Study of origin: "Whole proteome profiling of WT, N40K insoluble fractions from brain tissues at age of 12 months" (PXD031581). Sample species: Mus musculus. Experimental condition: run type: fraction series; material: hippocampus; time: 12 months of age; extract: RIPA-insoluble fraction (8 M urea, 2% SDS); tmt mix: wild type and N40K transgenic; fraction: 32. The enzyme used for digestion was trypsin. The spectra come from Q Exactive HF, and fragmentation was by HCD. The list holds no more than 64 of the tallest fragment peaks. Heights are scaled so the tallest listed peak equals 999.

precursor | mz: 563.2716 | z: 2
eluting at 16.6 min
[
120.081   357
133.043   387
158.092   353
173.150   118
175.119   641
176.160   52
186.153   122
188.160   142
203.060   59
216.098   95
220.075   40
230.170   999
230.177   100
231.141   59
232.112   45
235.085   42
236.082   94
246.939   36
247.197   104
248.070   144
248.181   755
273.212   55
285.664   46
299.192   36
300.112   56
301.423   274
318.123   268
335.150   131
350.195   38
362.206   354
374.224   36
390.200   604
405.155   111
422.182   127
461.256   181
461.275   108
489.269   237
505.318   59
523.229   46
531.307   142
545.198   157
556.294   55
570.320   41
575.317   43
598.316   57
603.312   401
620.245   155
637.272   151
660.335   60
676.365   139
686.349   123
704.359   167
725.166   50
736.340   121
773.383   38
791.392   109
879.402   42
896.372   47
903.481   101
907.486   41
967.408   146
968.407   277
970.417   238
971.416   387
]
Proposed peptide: [+229.1629]-C[+57.0215]VNTSC[+57.0215]R
Chance of being right: 0.99
Could also be: none
PTMs: a TMT 6/10/11-plex tag on the N-terminus, carbamidomethylation on C1 and carbamidomethylation on C6
Precursor mass error: +1.5 ppm
Explained intensity: 54%
Cleavages seen: 6 of 6
From protein: NAD-dependent protein deacetylase sirtuin-2 (Sirt2, Q8VDQ8)
Residues: 195-201
Protein's organism: Mus musculus
Measured neutral mass: 1124.529 Da
Specificity: one end was not made by the enzyme
Ions assigned: 230.170 [intact tag]; 175.119 [y1]; 390.200 [b1]; 603.312 [b3]; 133.043 [imm(C(cam))]; 362.206 [a1]; 158.092 [y1-NH3]; 318.123 [y2-NH3]; 489.269 [b2]; 704.359 [b4]; 620.245 [y5-NH3]; 637.272 [y5]; 676.365 [a4]; 335.150 [y2]; 422.182 [y3]; 686.349 [b4-H2O]; 736.340 [y6]; 405.155 [y3-NH3]; 791.392 [b5]; 461.275 [a2]; 523.229 [y4]; 575.317 [a3]; 773.383 [b5-H2O]